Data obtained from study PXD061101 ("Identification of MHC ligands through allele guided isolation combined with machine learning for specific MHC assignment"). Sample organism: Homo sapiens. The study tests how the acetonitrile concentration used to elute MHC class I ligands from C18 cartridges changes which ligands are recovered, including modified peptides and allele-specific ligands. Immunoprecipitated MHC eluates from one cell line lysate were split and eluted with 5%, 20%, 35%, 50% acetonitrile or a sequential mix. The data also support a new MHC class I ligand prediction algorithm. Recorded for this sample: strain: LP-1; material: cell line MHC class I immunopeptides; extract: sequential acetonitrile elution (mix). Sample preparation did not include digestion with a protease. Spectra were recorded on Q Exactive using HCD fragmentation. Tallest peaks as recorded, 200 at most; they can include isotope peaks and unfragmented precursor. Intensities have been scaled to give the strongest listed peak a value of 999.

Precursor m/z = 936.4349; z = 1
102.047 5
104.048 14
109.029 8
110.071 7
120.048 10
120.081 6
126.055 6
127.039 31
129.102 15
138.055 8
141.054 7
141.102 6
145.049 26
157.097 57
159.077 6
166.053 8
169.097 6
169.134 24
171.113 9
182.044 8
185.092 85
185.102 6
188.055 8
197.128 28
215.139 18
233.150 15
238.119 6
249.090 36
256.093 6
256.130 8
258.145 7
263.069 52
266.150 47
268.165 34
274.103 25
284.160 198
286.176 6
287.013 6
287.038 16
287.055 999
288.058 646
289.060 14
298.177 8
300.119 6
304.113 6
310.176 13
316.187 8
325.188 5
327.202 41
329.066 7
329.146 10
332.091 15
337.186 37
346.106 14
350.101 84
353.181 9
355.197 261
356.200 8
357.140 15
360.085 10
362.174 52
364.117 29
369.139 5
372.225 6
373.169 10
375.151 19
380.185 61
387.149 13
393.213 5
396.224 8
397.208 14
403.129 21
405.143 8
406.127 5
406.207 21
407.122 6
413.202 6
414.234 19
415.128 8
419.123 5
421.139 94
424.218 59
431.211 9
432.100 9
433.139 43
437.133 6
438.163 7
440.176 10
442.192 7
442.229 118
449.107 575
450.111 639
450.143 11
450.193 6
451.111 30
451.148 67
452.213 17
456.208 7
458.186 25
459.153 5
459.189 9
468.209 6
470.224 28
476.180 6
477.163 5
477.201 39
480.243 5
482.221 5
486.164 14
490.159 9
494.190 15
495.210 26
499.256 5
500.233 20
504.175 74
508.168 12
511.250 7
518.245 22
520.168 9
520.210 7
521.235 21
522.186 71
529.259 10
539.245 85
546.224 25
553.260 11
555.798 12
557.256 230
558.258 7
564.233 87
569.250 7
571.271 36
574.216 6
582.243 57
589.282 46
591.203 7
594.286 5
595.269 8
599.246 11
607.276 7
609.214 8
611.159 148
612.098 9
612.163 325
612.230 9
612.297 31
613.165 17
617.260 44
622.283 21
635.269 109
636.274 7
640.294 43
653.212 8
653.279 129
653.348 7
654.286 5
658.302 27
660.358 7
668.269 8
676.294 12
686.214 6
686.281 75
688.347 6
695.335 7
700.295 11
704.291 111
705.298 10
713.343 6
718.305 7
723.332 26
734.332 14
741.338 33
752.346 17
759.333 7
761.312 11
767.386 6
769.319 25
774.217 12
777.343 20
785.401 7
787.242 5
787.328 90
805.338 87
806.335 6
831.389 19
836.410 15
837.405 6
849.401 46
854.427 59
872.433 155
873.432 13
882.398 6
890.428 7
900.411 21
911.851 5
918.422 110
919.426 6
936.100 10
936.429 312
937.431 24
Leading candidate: SPVASDM[+15.9949]TL
Estimated probability: 99%
Other candidates: none
Modified residues: oxidation on M7
Calculated mass: 935.4270 Da
Precursor error: +0.7 ppm
Explained intensity: 41%
Bond coverage: 8 of 8
Protein match: E3 ubiquitin-protein ligase UBR2 (UBR2, Q8IWV8)
Organism: Homo sapiens
Observed mass: 935.428 Da
Order not fixed by the main ion series: none
Fragment matches:
- 936.429: parent
- 355.197: b4
- 557.256: b6
- 284.160: b3
- 872.433: parent-CH4SO
- 653.279: y6
- 442.229: b5
- 704.291: b7
- 918.422: parent-H2O
- 635.269: y6-H2O
- 421.139: internal ASDM[+15.9949]
- 787.328: b8-H2O
- 805.338: b8
- 564.233: y5-H2O
- 185.092: b2
- 539.245: b6-H2O
- 350.101: internal SDM[+15.9949]
- 686.281: b7-H2O
- 451.148: internal SDM[+15.9949]T
- 380.185: y3
- 424.218: b5-H2O
- 582.243: y5
- 157.097: a2
- 362.174: y3-H2O
- 849.401: y8
- 589.282: y6-CH4SO
- 617.260: internal PVASDM[+15.9949]
- 640.294: b7-CH4SO
- 327.202: a4
- 477.201: y4-H2O
- 337.186: b4-H2O
- 268.165: internal PVA
- 741.338: b8-CH4SO
- 364.117: internal DM[+15.9949]T
- 470.224: internal PVASD
- 495.210: y4
- 274.103: internal ASD
- 937.431: parent 13C
- 518.245: y5-CH4SO
- 777.343: a8
- 414.234: a5
- 831.389: y8-H2O
- 215.139: y2-H2O
- 752.346: y7
- 332.091: internal SDM[+15.9949]-H2O
- 233.150: y2
- 734.332: y7-H2O
- 346.106: internal DM[+15.9949]T-H2O
- 873.432: parent-CH4SO 13C
- 676.294: a7
- 705.298: b7 13C
- 529.259: a6
- 373.169: internal VASD
- 431.211: y4-CH4SO
- 316.187: y3-CH4SO
- 356.200: b4 13C
- 636.274: y6-H2O 13C
- 785.401: y8-CH4SO
- 558.258: b6 13C
- 258.145: internal VAS
- 919.426: parent-H2O 13C
- 806.335: b8 13C
- 256.093: internal ASD-H2O
- 688.347: y7-CH4SO
- 654.286: y6 13C